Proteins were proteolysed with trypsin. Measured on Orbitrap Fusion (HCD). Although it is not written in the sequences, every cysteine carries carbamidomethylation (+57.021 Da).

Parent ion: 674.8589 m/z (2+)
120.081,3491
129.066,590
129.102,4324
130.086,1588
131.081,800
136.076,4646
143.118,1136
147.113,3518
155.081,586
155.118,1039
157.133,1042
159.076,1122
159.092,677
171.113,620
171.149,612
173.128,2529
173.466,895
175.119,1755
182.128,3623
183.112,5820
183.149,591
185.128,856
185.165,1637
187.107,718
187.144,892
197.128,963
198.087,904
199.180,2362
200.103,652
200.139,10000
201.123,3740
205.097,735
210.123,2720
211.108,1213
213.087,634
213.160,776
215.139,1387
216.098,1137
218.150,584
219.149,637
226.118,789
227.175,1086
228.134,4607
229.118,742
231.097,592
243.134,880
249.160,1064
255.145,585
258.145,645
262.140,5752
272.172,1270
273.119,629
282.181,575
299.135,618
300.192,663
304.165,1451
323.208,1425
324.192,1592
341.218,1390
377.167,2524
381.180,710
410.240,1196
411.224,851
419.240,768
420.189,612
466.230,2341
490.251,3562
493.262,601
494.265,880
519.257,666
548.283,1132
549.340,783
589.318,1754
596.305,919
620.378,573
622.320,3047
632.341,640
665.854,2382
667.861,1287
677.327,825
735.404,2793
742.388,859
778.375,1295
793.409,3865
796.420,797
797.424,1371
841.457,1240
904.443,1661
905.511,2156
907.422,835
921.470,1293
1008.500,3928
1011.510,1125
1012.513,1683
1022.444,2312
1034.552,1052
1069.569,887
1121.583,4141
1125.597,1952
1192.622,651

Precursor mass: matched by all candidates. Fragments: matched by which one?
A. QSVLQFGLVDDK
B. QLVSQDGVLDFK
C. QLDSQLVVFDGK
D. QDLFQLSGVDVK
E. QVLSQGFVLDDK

Option E, QVLSQGFVLDDK. How many b and y ions match? 8 for A, 5 for B, 3 for C, 1 for D and 11 for E.

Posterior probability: 99%
Ion assignments: a2 (200.14) | int LS-H2O (183.11) | y2 (262.14) | b2 (228.13) | y1-H2O (129.10) | y10 (1121.58) | y9 (1008.50) | y7 (793.41) | int LS (201.12) | y4 (490.25) | y1 (147.11) | Imm-F (120.08) | b2-H2O (210.12) | int LS-CO (173.13) | y3 (377.17) | parent-H2O^2 (665.85) | y5 (589.32) | y8-NH3 (904.44) | int VL-CO (185.17) | b3-NH3 (324.19) | y1-NH3 (130.09) | int GFV (304.17) | b3-H2O (323.21) | b3 (341.22) | y8 (921.47) | b8-H2O (841.46) | b2-NH3 (211.11) | b4-H2O (410.24) | int SQ (216.10) | b6-NH3 (596.31) | int SQ-H2O (198.09) | b10-H2O (1069.57) | b7-H2O (742.39) | b4-NH3 (411.22) | int VL (213.16) | int LD (229.12) | int GF (205.10) | int VLS (300.19) | int SQG (273.12) | int SQGF (420.19) | int VLS-H2O (282.18)